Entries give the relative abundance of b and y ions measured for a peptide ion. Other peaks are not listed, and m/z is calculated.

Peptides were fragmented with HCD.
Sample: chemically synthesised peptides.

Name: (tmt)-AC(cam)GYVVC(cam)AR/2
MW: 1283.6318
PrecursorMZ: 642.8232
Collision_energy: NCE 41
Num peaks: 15
175.119 629 y1
246.156 170 y2
301.207 270 b1
406.187 110 y3
461.238 150 b2
505.255 100 y4
518.259 420 b3
604.324 100 y5
681.323 999 b4
767.387 40 y6
780.391 629 b5
824.408 130 y7
879.460 190 b6
984.439 180 y8
1039.490 70 b7

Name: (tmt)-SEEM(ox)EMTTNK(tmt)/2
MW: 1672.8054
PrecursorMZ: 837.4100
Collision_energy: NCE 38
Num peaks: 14
317.202 586 b1
376.276 956 y1
446.245 934 b2
490.319 760 y2
575.287 999 b3
591.366 803 y3
692.414 695 y4
722.323 87 b4
823.455 521 y5
851.365 195 b5
952.497 413 y6
982.406 109 b6
1083.454 87 b7
1099.532 43 y7

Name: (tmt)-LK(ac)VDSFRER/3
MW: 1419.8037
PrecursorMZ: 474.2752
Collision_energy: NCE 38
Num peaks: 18
175.119 210 y1
257.184 80 b2++
304.162 90 y2
343.254 120 b1
347.685 999 y5++
405.199 20 y6++
454.733 20 y7++
460.263 20 y3
513.360 290 b2
539.786 70 y8++
559.332 40 b7++
612.428 60 b3
623.853 50 b8++
694.363 30 y5
727.455 240 b4
809.390 10 y6
814.487 20 b5
908.458 10 y7

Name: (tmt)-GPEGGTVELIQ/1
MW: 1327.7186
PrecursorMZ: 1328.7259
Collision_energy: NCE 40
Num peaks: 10
147.076 94 y1
287.192 952 b1
384.244 141 b2
513.287 858 b3
570.308 435 b4
627.330 564 b5
728.378 999 b6
827.446 494 b7
956.489 752 b8
1069.573 82 b9